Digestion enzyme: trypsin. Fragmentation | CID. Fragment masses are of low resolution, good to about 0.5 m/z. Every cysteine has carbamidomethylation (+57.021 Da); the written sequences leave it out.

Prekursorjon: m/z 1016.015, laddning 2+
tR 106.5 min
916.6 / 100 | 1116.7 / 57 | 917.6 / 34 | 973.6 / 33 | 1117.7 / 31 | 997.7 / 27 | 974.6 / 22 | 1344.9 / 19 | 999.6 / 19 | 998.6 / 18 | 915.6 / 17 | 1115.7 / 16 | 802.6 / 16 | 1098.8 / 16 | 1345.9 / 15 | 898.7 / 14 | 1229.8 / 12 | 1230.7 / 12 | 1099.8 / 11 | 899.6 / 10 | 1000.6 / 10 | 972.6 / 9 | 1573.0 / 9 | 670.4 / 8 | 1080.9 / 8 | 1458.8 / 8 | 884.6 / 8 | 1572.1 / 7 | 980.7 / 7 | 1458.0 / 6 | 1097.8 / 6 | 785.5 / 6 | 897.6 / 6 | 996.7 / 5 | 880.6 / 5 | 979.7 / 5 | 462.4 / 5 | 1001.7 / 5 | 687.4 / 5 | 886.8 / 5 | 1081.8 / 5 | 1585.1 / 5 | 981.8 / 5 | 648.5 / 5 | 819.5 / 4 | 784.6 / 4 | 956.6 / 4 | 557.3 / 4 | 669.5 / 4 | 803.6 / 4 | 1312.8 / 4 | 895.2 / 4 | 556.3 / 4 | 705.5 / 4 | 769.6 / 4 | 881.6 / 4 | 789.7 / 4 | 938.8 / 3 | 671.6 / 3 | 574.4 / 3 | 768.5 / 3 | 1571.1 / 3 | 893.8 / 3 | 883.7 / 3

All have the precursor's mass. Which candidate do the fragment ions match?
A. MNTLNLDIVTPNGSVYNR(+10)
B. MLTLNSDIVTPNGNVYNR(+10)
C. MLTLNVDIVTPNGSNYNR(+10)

A; MNTLNLDIVTPNGSVYNR(+10).

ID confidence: confident
Fragment matches:
y8: 916.6
y10: 1116.7
y8 isotope: 917.6
y10 isotope: 1117.7
b9-NH3: 997.7
y12: 1344.9
y9-H2O: 999.6
b9-NH3 isotope: 998.6
b8: 915.6
b10: 1115.7
b7: 802.6
b10-NH3 or y10-H2O: 1098.8
y12 isotope: 1345.9
b8-NH3 or y8-H2O: 898.7
y11: 1229.8
y11 isotope: 1230.7
y14 isotope: 1573.0
b6-NH3: 670.4
y14: 1572.1
y13: 1458.0
b10-H2O: 1097.8
b7-NH3: 785.5
b8-H2O: 897.6
b9-H2O: 996.7
y3: 462.4
y5: 648.5
y7: 819.5
b7-H2O: 784.6
b5-NH3: 557.3
b6-H2O: 669.5
b7 isotope: 803.6
y6: 705.5
b6-NH3 isotope: 671.6
b5: 574.4
y16^2+: 893.8